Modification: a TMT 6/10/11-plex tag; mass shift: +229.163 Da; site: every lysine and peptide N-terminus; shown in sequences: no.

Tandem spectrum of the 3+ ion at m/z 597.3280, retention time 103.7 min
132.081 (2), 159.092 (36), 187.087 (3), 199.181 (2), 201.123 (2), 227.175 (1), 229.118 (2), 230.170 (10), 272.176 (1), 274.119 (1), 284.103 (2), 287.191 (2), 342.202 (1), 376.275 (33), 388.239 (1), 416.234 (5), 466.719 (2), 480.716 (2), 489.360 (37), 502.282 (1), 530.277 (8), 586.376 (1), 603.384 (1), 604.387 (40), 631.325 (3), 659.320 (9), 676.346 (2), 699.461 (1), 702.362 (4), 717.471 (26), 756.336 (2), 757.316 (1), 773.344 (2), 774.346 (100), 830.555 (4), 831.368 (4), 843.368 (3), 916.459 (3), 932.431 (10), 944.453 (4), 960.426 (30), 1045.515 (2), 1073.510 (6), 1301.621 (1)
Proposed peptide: GENEDWLLDIK
Probability correct: 0.99
Mods: only the fixed ones
Elemental formula: C75[13C]8H130N16[15N]2O25
Monoisotopic mass: 1788.9664 Da
Precursor error: -2.3 ppm
Matched intensity: 92%
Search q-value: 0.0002
Protein: Stretchin-Mlck, isoform U (Strn-Mlck, A0A0B4KG35)
Position in protein: 588-598
Precursor neutral mass: 1788.962 Da
Order taken from the database: none
Peak assignments:
- 159.092: W immonium
- 199.181: LL-CO internal
- 201.123: LD-CO internal
- 227.175: LL internal
- 229.118: LD internal
- 230.170: intact tag
- 287.191: b1
- 342.202: LLD internal
- 376.275: y1
- 388.239: a2
- 416.234: b2
- 489.360: y2
- 502.282: a3
- 530.277: b3
- 586.376: y3-H2O
- 604.387: y3
- 631.325: a4
- 659.320: b4
- 699.461: y4-H2O
- 717.471: y4
- 756.336: b5-H2O
- 757.316: b5-NH3
- 774.346: b5
- 830.555: y5
- 932.431: a6
- 960.426: b6
- 1045.515: a7
- 1073.510: b7
- 1301.621: b9

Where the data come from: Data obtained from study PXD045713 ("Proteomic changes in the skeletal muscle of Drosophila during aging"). Species of origin: Drosophila melanogaster. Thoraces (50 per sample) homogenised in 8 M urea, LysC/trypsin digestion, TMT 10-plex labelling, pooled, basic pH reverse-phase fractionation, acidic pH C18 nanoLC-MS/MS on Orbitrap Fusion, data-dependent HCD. Conditions of this sample: run type: fraction series; strain: w1118; material: thorax (skeletal muscle), male; mixed conditions: age 1 week and 8 weeks; fraction: 10. Protease for the digest: trypsin. Fragmentation by HCD; spectra measured on Orbitrap Fusion.